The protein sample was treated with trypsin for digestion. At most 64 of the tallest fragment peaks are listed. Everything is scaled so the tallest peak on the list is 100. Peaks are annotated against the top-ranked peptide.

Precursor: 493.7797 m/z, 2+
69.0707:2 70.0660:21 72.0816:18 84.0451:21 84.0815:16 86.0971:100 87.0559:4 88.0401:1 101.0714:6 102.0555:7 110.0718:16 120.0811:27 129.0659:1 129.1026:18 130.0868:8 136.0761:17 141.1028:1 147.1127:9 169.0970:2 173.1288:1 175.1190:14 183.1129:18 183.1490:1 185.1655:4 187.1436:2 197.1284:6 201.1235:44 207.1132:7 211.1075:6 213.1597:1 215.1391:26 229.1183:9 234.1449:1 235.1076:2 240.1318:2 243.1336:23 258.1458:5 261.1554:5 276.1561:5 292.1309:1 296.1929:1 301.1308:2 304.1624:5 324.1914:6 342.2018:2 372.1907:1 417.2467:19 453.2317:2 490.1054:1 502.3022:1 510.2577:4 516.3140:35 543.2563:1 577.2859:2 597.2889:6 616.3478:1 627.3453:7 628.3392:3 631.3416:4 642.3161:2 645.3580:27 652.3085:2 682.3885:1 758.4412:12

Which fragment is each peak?
72.0816 = immonium V, 84.0451 = immonium E-H2O, 86.0971 = immonium L/I, 102.0555 = a1, 175.1190 = y1, 185.1655 = internal-VL-CO, 201.1235 = a2, 211.1075 = b2-H2O, 213.1597 = internal-VL, 215.1391 = internal-LE-CO, 229.1183 = b2, 243.1336 = internal-LE, 304.1624 = y2, 324.1914 = b3-H2O, 342.2018 = b3, 417.2467 = y3, 453.2317 = b4-H2O, 516.3140 = y4, 627.3453 = y5-H2O, 645.3580 = y5, 758.4412 = y6

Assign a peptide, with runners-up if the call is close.
EVLEVLER
Match probability: 99%